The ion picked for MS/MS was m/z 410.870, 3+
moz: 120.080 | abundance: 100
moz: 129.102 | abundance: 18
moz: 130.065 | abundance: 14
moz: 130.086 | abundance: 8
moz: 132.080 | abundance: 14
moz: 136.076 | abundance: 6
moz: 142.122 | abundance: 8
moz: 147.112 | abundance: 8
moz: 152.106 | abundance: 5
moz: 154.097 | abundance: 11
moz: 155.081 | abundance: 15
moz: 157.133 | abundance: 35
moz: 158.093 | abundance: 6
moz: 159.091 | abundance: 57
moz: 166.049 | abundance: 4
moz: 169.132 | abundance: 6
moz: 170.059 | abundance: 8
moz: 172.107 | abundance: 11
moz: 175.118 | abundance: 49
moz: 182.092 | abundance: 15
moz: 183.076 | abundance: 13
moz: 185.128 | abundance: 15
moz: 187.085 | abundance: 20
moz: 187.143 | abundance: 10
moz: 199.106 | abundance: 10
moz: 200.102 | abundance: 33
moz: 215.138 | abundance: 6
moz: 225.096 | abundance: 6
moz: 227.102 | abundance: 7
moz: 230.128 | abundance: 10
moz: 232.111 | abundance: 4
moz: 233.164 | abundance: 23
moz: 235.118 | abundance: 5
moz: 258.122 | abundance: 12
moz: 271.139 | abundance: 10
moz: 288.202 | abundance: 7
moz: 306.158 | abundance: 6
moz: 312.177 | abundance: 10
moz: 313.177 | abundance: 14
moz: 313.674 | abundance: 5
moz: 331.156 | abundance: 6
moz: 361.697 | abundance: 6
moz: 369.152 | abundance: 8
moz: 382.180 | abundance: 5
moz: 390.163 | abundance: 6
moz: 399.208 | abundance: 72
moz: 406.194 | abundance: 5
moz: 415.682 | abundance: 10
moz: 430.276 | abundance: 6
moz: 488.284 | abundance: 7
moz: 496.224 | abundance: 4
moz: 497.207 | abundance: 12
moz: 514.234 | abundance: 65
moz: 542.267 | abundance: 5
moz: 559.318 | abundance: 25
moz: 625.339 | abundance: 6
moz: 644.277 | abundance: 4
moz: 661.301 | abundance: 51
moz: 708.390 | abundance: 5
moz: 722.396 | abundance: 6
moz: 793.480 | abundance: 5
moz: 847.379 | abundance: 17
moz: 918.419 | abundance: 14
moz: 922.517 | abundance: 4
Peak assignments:
* 120.080 = immonium F
* 157.133 = a2
* 158.093 = y1-NH3
* 159.091 = immonium W
* 172.107 = int. AQ-CO
* 175.118 = y1
* 185.128 = b2
* 200.102 = int. AQ
* 225.096 = int. SH
* 230.128 = int. AW-CO
* 258.122 = int. AW
* 271.139 = int. AQA
* 312.177 = y2
* 331.156 = y5++
* 382.180 = y3-NH3
* 399.208 = y3
* 415.682 = y6-NH3++
* 496.224 = y4-H2O
* 497.207 = y4-NH3
* 514.234 = y4
* 644.277 = y5-NH3
* 661.301 = y5
* 847.379 = y6
* 918.419 = y7
Candidate sequences:
  LAQAWFN[Deamidated]SHR, probability 99%
Modifications: deamidation on N7
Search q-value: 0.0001
Source protein: PAT complex subunit CCDC47 (Ccdc47, Q9D024)
Observed mass: 1229.588 Da
Residues the ladder does not order: L1-A2

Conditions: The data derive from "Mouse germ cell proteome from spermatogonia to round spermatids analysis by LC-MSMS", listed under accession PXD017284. Species: Mus musculus. Conditions of this sample: material: male germ cells; fraction: fraction 3. Protease: trypsin. Acquisition details: instrument Q Exactive HF, fragmentation HCD.